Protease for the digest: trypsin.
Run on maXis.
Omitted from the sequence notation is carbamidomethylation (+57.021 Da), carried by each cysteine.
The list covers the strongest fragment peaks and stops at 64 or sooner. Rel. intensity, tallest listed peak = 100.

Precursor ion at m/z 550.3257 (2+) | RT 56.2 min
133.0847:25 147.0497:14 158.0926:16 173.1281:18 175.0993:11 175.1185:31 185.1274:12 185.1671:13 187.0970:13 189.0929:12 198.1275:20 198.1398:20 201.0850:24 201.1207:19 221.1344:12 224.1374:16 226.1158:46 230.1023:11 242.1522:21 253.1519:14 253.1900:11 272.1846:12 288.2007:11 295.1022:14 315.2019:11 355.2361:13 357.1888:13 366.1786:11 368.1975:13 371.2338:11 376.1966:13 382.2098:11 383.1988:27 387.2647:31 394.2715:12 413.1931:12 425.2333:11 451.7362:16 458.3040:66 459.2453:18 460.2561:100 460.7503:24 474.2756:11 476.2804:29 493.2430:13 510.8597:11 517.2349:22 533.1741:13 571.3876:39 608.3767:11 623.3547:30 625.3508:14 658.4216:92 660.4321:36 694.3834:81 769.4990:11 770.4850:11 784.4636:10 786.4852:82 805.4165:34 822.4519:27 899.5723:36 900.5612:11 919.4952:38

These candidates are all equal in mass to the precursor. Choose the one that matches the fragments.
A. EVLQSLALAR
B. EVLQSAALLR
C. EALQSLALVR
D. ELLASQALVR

Answer: C (EALQSLALVR). Matched ions (b and y): 2 for A, 3 for B, 8 for C and 3 for D.

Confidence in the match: confident
Fragment assignments: 158.0926: y1-NH3; 175.1185: y1; 201.0850: b2; 387.2647: y3; 458.3040: y4; 571.3876: y5; 658.4216: y6; 786.4852: y7; 899.5723: y8